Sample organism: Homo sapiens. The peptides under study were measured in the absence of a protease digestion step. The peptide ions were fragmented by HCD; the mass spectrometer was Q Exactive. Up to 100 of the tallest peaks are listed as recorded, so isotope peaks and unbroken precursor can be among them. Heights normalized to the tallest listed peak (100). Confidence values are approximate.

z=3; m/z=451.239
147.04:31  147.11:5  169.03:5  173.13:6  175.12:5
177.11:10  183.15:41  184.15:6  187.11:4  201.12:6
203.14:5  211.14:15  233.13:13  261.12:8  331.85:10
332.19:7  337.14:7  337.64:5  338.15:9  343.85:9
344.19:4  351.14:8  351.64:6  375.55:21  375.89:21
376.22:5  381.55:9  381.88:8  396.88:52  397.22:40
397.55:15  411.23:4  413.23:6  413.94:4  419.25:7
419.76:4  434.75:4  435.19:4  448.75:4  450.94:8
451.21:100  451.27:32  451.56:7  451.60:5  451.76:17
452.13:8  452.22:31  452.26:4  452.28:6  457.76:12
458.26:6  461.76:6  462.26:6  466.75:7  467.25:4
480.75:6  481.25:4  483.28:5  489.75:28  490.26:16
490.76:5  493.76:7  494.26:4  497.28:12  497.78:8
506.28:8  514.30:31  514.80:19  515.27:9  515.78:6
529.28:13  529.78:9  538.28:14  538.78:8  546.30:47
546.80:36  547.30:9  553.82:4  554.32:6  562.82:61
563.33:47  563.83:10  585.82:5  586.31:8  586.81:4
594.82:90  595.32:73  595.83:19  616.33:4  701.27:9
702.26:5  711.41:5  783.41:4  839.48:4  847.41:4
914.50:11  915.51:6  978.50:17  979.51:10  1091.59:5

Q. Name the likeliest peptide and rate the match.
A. YPLSERKQM[+15.9949]AL
Estimated probability: 99%
Other possibilities: none

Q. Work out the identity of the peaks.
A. 203.14 (y2); 233.13 (a2); 261.12 (b2); 396.88 (y10^3); 397.22 (y10^3 13C); 397.55 (y10^3 13C2); 457.76 (y8-CH4SO^2); 458.26 (y8-CH4SO^2 13C); 480.75 (y8-H2O^2); 481.25 (y8-H2O^2 13C); 489.75 (y8^2); 490.26 (y8^2 13C); 490.76 (y8^2 13C2); 514.30 (y9-CH4SO^2); 514.80 (y9-CH4SO^2 13C); 546.30 (y9^2); 546.80 (y9^2 13C); 547.30 (y9^2 13C2); 562.82 (y10-CH4SO^2); 563.33 (y10-CH4SO^2 13C); 563.83 (y10-CH4SO^2 13C2); 585.82 (y10-H2O^2); 586.31 (y10-NH3^2); 586.81 (y10-NH3^2 13C); 594.82 (y10^2); 595.32 (y10^2 13C); 595.83 (y10^2 13C2); 711.41 (internal PLSERK); 914.50 (y8-CH4SO); 915.51 (y8-CH4SO 13C); 978.50 (y8); 979.51 (y8 13C); 1091.59 (y9)